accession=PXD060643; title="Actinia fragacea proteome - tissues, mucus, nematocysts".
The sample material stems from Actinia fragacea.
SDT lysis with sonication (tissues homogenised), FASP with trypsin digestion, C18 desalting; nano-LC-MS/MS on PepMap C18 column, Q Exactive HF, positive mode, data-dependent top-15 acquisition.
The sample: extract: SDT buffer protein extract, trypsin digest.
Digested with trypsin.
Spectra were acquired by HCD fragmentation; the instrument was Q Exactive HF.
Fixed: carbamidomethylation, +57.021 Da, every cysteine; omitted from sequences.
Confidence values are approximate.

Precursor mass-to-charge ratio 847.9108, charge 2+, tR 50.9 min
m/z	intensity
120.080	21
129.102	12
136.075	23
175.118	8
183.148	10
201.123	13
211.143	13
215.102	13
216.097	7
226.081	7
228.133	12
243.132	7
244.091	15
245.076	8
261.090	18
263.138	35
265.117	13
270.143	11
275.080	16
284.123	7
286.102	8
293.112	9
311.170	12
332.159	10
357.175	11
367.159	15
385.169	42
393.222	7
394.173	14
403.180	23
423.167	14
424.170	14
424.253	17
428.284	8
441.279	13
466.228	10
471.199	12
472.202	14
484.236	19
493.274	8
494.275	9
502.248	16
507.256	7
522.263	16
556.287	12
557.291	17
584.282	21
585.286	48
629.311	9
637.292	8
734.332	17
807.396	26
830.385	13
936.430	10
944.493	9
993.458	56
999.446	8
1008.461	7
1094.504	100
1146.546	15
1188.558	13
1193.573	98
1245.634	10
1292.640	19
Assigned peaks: imm. F 120.08, y1 175.12, int. TV 201.12, b2 215.10, int. GEG-H2O 226.08, int. GEG 244.09, int. DE 245.08, b3-H2O 284.12, int. GEGI 357.18, b4-H2O 385.17, y3 393.22, b4 403.18, b5-H2O 484.24, b5 502.25, y4 522.26, y5 637.29, y7 807.40, y8 936.43, y9 993.46, y10 1094.50, y11 1193.57, y12 1292.64
Possible peptides:
#1 VDSTVVTGEGIDEFAR 99%
Mods: none
Error: -5.2 ppm
Intensity explained: 49%
Bonds covered: 11 of 15
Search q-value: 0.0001
Protein match: Phosphoserine phosphatase (LOC116296211, A0A6P8HXD5)
Location: 23-38
Cleavage: one end was not made by the enzyme
Residues whose order the peaks leave open: V1-D2, S3-T4, G10-I11, F14-A15